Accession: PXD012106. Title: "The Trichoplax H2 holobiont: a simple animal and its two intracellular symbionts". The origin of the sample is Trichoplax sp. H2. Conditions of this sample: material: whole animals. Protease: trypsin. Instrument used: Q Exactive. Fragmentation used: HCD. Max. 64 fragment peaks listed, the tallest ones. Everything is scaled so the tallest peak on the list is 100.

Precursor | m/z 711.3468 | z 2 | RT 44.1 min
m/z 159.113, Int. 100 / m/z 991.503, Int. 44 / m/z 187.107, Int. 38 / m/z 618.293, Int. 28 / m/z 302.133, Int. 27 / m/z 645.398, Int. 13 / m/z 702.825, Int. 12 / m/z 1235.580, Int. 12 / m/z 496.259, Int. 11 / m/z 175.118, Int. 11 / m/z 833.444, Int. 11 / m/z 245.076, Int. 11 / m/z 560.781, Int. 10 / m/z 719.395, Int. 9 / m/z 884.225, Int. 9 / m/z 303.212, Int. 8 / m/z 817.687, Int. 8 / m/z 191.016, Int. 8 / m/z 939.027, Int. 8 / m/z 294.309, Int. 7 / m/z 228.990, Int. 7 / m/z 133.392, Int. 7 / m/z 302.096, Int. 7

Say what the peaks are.
175.12 (y1), 303.21 (y2), 719.40 (y6), 833.44 (y7), 991.50 (y9), 496.26 (y9++), 560.78 (y10++), 1235.58 (y11), 618.29 (y11++), 187.11 (b2), 302.13 (b3), 159.11 (a2), 702.83 (precursor-NH3++), 245.08 (internal DE), 302.10 (internal DEG)

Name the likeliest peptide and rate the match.
SVDEGTNSDTLKR [confident]